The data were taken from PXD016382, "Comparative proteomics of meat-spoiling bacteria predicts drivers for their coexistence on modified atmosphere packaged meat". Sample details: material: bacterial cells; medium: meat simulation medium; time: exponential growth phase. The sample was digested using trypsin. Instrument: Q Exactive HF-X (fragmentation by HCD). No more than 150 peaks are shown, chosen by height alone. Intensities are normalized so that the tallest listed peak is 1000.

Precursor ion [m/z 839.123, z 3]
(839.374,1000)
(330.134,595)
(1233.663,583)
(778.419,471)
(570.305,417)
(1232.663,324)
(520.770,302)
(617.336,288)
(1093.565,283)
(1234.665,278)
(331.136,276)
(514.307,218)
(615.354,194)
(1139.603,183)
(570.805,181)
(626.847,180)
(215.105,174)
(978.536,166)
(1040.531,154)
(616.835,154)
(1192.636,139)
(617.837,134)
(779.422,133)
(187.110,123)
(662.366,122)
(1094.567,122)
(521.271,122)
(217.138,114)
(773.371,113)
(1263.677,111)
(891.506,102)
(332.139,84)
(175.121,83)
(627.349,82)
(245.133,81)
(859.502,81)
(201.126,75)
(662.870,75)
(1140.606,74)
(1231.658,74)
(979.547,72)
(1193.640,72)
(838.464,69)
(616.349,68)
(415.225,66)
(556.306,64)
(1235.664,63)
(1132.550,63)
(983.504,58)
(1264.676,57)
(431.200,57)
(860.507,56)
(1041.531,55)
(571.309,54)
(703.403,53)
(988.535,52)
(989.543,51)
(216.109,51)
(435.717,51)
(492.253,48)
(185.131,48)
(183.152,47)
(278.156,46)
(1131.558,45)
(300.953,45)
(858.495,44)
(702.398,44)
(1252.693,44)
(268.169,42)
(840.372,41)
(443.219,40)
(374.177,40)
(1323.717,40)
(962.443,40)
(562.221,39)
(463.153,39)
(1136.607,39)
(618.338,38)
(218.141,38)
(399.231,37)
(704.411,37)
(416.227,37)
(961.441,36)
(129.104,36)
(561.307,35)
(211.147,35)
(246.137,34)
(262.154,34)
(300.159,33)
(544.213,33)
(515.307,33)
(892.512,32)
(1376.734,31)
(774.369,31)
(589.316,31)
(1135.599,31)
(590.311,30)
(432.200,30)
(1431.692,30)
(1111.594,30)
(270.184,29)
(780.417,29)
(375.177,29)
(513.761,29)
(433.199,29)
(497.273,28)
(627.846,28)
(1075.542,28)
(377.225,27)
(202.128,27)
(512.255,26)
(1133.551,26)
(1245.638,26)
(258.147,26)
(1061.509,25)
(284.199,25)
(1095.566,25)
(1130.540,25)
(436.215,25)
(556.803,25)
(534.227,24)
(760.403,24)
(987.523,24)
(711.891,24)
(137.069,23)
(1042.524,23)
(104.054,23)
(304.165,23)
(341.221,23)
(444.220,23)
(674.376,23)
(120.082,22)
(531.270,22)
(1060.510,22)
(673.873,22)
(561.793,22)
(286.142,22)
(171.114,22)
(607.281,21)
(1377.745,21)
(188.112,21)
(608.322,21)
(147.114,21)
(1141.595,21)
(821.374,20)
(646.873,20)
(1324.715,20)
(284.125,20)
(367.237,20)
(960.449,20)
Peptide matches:
- QLRDEMPIGVLAVDSIYTPIER - very high
Modified residues: none | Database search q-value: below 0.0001 | From protein: DNA-directed RNA polymerase subunit alpha (rpoA, A0AB35G077) | Location: 154-175 | Neutral mass: 2514.347 Da | Residues the ladder does not order: Q1-M6, P19-I20
Labelled peaks: y1 at 175.12 | y2 at 304.17 | y4 at 514.31 | y5 at 615.35 | y6 at 778.42 | y7 at 891.51 | y8 at 978.54 | y9 at 1093.57 | y10 at 1192.64 | y11 at 1263.68 | b6 at 773.37 | b7++ at 435.72 | b8 at 983.50 | b9 at 1040.53 | b9++ at 520.77 | b10 at 1139.60 | b10++ at 570.31 | b11 at 1252.69 | b11++ at 626.85 | b12 at 1323.72 | b12++ at 662.37 | y4-NH3 at 497.27 | y6-H2O at 760.40 | b9-NH3++ at 512.26 | b10-NH3++ at 561.79 | int IG at 171.11 | int PI-CO at 183.15 | int LA at 185.13 | int VD-CO at 187.11 | int SI at 201.13 | int PI at 211.15 | int VD at 215.11 | int PIG at 268.17 | int IGV at 270.18 | int VLA at 284.20 | int AVD at 286.14 | int GVLA at 341.22 | int PIGV at 367.24 | int LAVD at 399.23 | int VDSI at 415.23 | imm M at 104.05 | int VD-CO isotope at 188.11 | int SI isotope at 202.13 | int VD isotope at 216.11 | int VDSI isotope at 416.23 | b7++ isotope at 436.22 | y4 isotope at 515.31 | b9++ isotope at 521.27 | b10++ isotope at 570.81 | b10++ 2nd isotope at 571.31 | b11++ isotope at 627.35 | b11++ 2nd isotope at 627.85 | b12++ isotope at 662.87 | b6 isotope at 774.37 | y6 isotope at 779.42 | y7 isotope at 892.51 | y8 isotope at 979.55 | b9 isotope at 1041.53 | y9 isotope at 1094.57 | y9 2nd isotope at 1095.57 | b10 isotope at 1140.61 | y10 isotope at 1193.64 | y11 isotope at 1264.68 | b12 isotope at 1324.72